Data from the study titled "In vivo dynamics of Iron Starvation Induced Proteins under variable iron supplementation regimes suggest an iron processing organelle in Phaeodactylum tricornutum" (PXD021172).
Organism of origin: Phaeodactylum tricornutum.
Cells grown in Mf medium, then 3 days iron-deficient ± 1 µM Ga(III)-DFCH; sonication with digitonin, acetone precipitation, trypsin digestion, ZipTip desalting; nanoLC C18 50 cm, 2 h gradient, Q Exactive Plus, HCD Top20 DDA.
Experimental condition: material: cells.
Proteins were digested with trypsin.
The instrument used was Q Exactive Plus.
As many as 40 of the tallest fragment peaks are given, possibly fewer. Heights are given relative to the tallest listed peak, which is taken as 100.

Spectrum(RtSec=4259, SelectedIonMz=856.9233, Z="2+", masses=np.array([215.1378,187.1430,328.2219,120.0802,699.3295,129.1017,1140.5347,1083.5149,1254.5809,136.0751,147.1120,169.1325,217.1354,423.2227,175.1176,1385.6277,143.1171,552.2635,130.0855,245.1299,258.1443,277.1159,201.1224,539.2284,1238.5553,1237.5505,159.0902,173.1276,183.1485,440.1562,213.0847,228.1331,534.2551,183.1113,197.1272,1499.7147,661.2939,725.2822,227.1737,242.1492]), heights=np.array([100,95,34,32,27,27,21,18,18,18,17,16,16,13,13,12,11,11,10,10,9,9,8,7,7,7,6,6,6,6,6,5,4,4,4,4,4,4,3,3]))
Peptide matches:
- TIIMNGPMGVFEFEK - 0.99
Calculated mass: 1711.8314 Da; Matched intensity: 80%; Cleavages seen: 9 of 14; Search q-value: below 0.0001; Species: Phaeodactylum tricornutum; Precursor neutral mass: 1711.832 Da
Interpreted peaks: y(1) 147.1120 | y(3) 423.2227 | y(4) 552.2635 | y(5) 699.3295 | y(9) 1083.5149 | y(10) 1140.5347 | y(11) 1254.5809 | y(12) 1385.6277 | b(2) 215.1378 | b(3) 328.2219 | y(1)-H2O 129.1017 | y(1)-NH3 130.0855 | y(2)-H2O 258.1443 | y(4)-H2O 534.2551 | y(11)-NH3 1237.5505 | b(2)-H2O 197.1272 | a(2) 187.1430 | internal IM-CO 217.1354 | internal II 227.1737 | internal IM 245.1299 | internal FE 277.1159 | imm F 120.0802 | y(11)-NH3 iso1 1238.5553